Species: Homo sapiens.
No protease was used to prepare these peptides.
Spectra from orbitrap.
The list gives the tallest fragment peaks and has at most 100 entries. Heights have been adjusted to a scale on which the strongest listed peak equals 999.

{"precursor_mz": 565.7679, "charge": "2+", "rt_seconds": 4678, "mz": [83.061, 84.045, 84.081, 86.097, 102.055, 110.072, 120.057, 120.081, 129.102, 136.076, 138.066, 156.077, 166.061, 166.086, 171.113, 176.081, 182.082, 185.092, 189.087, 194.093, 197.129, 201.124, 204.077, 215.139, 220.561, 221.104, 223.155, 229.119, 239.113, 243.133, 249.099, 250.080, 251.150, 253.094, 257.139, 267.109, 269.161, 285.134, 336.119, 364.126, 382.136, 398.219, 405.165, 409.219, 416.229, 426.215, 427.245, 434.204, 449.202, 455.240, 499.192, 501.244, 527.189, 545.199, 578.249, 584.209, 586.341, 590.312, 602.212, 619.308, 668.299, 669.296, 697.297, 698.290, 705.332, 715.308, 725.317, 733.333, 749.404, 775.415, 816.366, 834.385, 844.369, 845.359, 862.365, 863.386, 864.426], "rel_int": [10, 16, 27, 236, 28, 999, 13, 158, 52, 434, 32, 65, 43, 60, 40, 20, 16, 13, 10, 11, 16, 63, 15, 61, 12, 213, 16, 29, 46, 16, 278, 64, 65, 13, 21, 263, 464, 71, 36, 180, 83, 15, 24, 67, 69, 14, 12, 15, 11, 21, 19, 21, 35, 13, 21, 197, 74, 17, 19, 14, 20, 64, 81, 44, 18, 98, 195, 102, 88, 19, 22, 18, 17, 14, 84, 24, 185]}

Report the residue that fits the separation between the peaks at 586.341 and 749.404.
The spacing of 163.063 matches tyrosine (Y), whose residue mass is 163.063.

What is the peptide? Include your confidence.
{"EHDYGLFHL": "near certain, 99%"}

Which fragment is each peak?
84.045: imm E-18 | 86.097: imm L/I | 102.055: a(1) | 110.072: imm H | 120.081: imm F | 136.076: imm Y | 171.113: internal GL | 239.113: a(2) | 249.099: b(2)-18 | 251.150: y(2)-18 | 253.094: internal HD | 257.139: internal FH-28 | 267.109: b(2) | 269.161: y(2) | 285.134: internal FH | 336.119: internal DYG | 364.126: b(3)-18 | 382.136: b(3) | 398.219: y(3)-18 | 416.229: y(3) | 449.202: internal DYGL | 455.240: internal GLFH | 501.244: y(8)(2+) | 527.189: b(4)-18 | 545.199: b(4) | 584.209: b(5)-18 | 586.341: y(5) | 602.212: b(5) | 697.297: b(6)-18 | 715.308: b(6) | 749.404: y(6) | 844.369: b(7)-18 | 862.365: b(7) | 864.426: y(7)

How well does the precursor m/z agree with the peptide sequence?
Compared with the calculated m/z (565.7669), the error amounts to +1.8 ppm.

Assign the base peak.
The ion observed at m/z 110.072 is imm H. It represents the immonium ion of histidine.